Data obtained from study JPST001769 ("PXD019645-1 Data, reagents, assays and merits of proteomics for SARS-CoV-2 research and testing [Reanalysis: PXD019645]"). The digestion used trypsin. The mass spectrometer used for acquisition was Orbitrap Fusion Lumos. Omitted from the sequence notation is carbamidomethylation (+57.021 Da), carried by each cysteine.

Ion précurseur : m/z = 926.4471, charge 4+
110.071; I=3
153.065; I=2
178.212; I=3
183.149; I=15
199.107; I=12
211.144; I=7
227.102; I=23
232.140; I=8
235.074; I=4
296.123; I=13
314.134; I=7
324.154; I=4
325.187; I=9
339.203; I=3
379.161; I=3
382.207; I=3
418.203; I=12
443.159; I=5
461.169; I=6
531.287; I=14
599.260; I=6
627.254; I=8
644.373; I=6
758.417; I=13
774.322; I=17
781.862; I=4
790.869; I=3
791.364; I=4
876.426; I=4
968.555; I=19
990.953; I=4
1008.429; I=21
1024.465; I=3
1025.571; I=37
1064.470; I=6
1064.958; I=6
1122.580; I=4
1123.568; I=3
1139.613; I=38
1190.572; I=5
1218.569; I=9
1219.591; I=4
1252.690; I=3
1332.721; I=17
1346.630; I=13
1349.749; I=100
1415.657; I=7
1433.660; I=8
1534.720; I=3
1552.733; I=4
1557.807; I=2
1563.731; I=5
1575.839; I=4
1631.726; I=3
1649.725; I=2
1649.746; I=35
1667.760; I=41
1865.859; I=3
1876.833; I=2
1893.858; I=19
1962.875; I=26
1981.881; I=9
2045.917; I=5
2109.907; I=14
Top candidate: MTEQHFPHPIQSFSPESM[+15.9949]PEPLNGPINILGEGR [very high, 99%]
PTMs: oxidation on M18
Monoisotopic mass: 3701.7607 Da
Cleavages seen: 21 of 32
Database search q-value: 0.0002
Precursor neutral mass: 3701.759 Da
Order not fixed by the main ion series: M1-H5, P7-H8, P9-I10, P15-E16, P19-E20, P25-I26, G30-E31, G32-R33
Explained peaks:
| m/z | ion |
|---|---|
| 232.14 | y2 |
| 418.20 | y4 |
| 531.29 | y5 |
| 644.37 | y6 |
| 758.42 | y7 |
| 968.56 | y9 |
| 1025.57 | y10 |
| 1139.61 | y11 |
| 1252.69 | y12 |
| 1349.75 | y13 |
| 1575.84 | y15 |
| 627.25 | b5 |
| 314.13 | b5++ |
| 774.32 | b6 |
| 1008.43 | b8 |
| 1218.57 | b10 |
| 1346.63 | b11 |
| 1433.66 | b12 |
| 790.87 | b13++ |
| 1667.76 | b14 |
| 1893.86 | b16 |
| 990.95 | b17++ |
| 1064.47 | b18++ |
| 1122.58 | y11-NH3 |
| 1332.72 | y13-NH3 |
| 1415.66 | b12-H2O |
| 781.86 | b13-H2O++ |
| 1649.75 | b14-H2O |
| 1876.83 | b16-NH3 |
| 1962.88 | b17-H2O |
| 2109.91 | b18-H2O |
| 599.26 | a5 |
| 1190.57 | a10 |
| 1865.86 | a16 |
| 183.15 | int(PI-CO) |
| 199.11 | int(PE-CO) |
| 211.14 | int(PI) |
| 227.10 | int(PE) |
| 235.07 | int(SM[+15.9949]) |
| 324.15 | int(PEP) |
| 325.19 | int(PLN) |
| 339.20 | int(PIQ) |
| 382.21 | int(PLNG) |
| 461.17 | int(PESM[+15.9949]) |
| 110.07 | H immonium |
| 791.36 | b13++ 13C |